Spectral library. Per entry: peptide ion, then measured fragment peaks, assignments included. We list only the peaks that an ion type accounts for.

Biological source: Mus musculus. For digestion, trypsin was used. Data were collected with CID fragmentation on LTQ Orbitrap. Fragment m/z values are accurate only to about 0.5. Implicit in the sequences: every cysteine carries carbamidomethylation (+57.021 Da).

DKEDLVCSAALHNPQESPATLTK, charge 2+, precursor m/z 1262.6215
612.53(71) y6-H2O
630.37(183) y6
700.50(126) b6
717.51(209) y7
718.57(89) y7 isotope
846.64(93) y8
913.29(92) y17²⁺
1018.91(361) y19²⁺
1071.63(792) y10
1072.65(403) y10 isotope
1076.73(127) y20²⁺
1089.55(207) b10
1090.50(93) b10 isotope
1167.70(187) y11-H2O
1185.63(635) y11
1186.63(536) y11 isotope
1189.91(443) b22²⁺
1202.53(366) b11
1203.52(237) b11 isotope
1205.29(999) y22²⁺
1322.75(600) y12
1323.59(315) y12 isotope
1339.66(461) b12
1340.68(327) b12 isotope
1418.84(67) y13-NH3
1435.77(312) y13
1453.75(617) b13
1454.64(383) b13 isotope
1506.89(281) y14
1507.88(211) y14 isotope
1577.92(72) y15
1664.96(111) y16
1665.86(103) y16 isotope
1789.83(88) b16-H2O
1807.91(279) b16
1808.88(361) b16 isotope
1824.93(268) y17
1825.88(232) y17 isotope
1894.93(123) b17
1895.84(106) b17 isotope
1924.01(68) y18
Conf.: secure, 99%

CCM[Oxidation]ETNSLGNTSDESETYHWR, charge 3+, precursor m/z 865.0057
361.38(100) y2
498.29(155) y3
554.28(80) y8²⁺
597.25(87) b4
655.34(113) y10²⁺
661.37(158) y4
696.74(71) y11-H2O²⁺
791.27(482) y13²⁺
847.62(999) y14²⁺
882.31(81) b7-NH3 or y15-H2O²⁺
891.68(309) y15²⁺
948.66(369) y16²⁺
978.55(151) y7
979.55(90) y7 isotope
995.50(77) b8-NH3
999.21(461) y17²⁺
1012.27(102) b8
1052.27(93) b9-NH3
1063.76(316) y18²⁺
1137.27(465) y19²⁺
1309.67(134) y10
1310.51(78) y10 isotope
1410.59(73) y11
1581.60(73) y13
Conf.: secure, 99%

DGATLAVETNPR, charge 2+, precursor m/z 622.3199
272.12(177) y2
345.27(67) b4
386.30(149) y3
440.25(136) b5-H2O
458.30(115) b5
487.29(219) y4
511.32(97) b6-H2O
529.32(250) b6
599.38(200) y5-NH3
613.59(999) precursor-H2O²⁺
616.46(109) y5
715.43(330) y6
716.55(107) y6 isotope
739.47(58) b8-H2O
786.55(281) y7
787.49(114) y7 isotope
858.56(156) b9
859.59(79) b9 isotope
899.54(85) y8
954.53(107) b10-H2O
972.59(119) b10
Conf.: secure, 99%

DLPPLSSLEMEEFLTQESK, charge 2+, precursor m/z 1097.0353
592.32(34) y5
852.65(25) y7
983.28(999) y17²⁺
1110.64(24) y9
1241.62(30) y10
1242.56(14) y10 isotope
1370.82(24) y11
1371.70(20) y11 isotope
1483.69(21) y12
1484.83(12) y12 isotope
1570.72(21) y13
1571.82(17) y13 isotope
1601.87(32) b14
1602.88(15) b14 isotope
1657.88(24) y14
1658.84(12) y14 isotope
Conf.: secure, 99%

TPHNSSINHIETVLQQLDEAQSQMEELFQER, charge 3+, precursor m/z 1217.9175
579.35(143) y4
692.48(99) y5
821.59(135) y6
822.63(58) y6 isotope
900.77(59) b16²⁺
950.51(96) y7
951.59(64) y7 isotope
1014.96(136) b18²⁺
1055.25(58) y17²⁺
1079.33(217) b19²⁺
1081.33(197) y8
1101.51(77) b10
1114.46(140) b20²⁺
1146.26(316) y29-H2O³⁺
1152.34(999) y29³⁺ or y19-H2O²⁺
1161.30(63) y19²⁺
1178.92(351) b21²⁺
1191.73(58) y9-H2O
1192.60(128) y9-NH3
1193.46(67) y9-NH3 isotope
1202.68(107) a11 or y20-H2O²⁺
1296.62(229) y10
1297.58(188) y10 isotope
1352.07(138) b24²⁺
1416.50(146) b25²⁺
1424.81(162) y11
1425.73(93) y11 isotope
1430.82(113) b13
1495.66(175) y12
1496.71(137) y12 isotope
1537.59(171) b27²⁺
1543.92(84) b14
1611.06(195) b28²⁺
1624.84(111) y13
1625.74(109) y13 isotope
1659.14(63) y28²⁺
1675.15(101) b29²⁺
1739.88(266) y14
1740.78(232) y14 isotope
1852.98(56) y15
Conf.: secure, 99%